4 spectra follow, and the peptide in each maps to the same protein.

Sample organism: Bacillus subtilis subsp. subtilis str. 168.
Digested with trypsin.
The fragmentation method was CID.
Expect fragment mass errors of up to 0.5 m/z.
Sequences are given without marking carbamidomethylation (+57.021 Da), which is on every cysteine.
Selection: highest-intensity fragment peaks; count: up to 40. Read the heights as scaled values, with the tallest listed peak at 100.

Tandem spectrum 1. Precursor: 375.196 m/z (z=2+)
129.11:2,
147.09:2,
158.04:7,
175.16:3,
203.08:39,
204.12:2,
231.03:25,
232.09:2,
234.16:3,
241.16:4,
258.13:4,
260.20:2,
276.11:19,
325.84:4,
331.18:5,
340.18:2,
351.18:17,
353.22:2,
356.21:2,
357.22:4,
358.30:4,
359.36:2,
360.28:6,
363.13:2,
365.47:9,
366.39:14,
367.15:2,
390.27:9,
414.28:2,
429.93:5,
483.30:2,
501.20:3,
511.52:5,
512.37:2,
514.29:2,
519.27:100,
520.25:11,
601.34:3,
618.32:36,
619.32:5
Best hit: MVEGVSK
Confidence: 98%
Other candidates: none
Peak assignments: [(147.09, "y1"), (234.16, "y2"), (390.27, "y4"), (519.27, "y5"), (260.20, "y5++"), (618.32, "y6"), (231.03, "b2"), (360.28, "b3"), (129.11, "y1-H2O"), (501.20, "y5-H2O"), (601.34, "y6-NH3"), (203.08, "a2"), (366.39, "prec-H2O++"), (520.25, "y5 isotope"), (619.32, "y6 isotope")]

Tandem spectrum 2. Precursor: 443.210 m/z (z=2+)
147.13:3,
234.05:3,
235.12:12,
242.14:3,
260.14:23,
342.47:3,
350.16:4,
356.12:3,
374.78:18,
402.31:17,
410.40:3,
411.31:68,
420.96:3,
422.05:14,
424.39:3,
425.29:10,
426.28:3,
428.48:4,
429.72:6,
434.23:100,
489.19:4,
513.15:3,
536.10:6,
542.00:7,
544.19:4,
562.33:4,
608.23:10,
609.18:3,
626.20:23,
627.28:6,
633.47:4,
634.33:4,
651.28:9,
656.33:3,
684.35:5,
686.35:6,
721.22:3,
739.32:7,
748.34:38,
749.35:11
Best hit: HPDM[Oxidation]EIK
Confidence: 99%
Other candidates: none
Peak assignments: [(147.13, "y1"), (260.14, "y2"), (651.28, "y5"), (748.34, "y6"), (374.78, "y6++"), (235.12, "b2"), (350.16, "b3"), (626.20, "b5"), (739.32, "b6"), (242.14, "y2-H2O"), (634.33, "y5-NH3"), (608.23, "b5-H2O"), (721.22, "b6-H2O"), (434.23, "prec-H2O++"), (609.18, "b5-H2O isotope"), (627.28, "b5 isotope"), (749.35, "y6 isotope")]

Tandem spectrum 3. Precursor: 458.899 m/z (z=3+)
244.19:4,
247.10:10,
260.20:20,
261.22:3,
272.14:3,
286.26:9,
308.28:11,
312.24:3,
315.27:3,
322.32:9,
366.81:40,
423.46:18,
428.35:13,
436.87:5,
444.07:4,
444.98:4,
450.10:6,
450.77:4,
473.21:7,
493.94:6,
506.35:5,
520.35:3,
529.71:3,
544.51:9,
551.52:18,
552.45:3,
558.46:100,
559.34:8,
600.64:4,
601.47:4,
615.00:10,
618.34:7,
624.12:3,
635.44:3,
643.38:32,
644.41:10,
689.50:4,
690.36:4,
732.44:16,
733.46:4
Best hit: TRTFHPDMEIK
Confidence: 99%
Other candidates: none
Peak assignments: [(260.20, "y2"), (520.35, "y4"), (635.44, "y5"), (732.44, "y6"), (366.81, "y6++"), (506.35, "b4"), (643.38, "b5"), (322.32, "b5++"), (428.35, "b7++"), (493.94, "b8++"), (558.46, "b9++"), (615.00, "b10++"), (644.41, "b5 isotope"), (733.46, "y6 isotope")]

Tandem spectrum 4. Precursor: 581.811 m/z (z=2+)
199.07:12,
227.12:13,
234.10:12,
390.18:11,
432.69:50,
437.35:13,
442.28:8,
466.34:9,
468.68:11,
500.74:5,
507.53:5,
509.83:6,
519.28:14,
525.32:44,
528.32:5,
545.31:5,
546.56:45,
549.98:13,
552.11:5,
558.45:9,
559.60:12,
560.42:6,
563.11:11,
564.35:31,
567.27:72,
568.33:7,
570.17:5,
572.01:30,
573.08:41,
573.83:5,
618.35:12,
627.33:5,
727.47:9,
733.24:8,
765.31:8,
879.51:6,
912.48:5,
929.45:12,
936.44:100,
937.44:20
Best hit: LLGNM[Oxidation]VEGVSK
Confidence: 99%
Other candidates: none
Peak assignments: [(234.10, "y2"), (390.18, "y4"), (519.28, "y5"), (618.35, "y6"), (765.31, "y7"), (879.51, "y8"), (936.44, "y9"), (468.68, "y9++"), (525.32, "y10++"), (227.12, "b2"), (545.31, "b5"), (929.45, "b9"), (528.32, "b5-NH3"), (627.33, "b6-NH3"), (912.48, "b9-NH3"), (199.07, "a2"), (573.08, "prec-H2O++"), (937.44, "y9 isotope")]

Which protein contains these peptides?
Large ribosomal subunit protein uL6 (rplF, P46898).

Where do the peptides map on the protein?
TRTFHPDMEIK (35-45), HPDMEIK (39-45), LLGNMVEGVSK (72-82), MVEGVSK (76-82).

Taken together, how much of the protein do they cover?
12% of the sequence (22 out of 179 residues).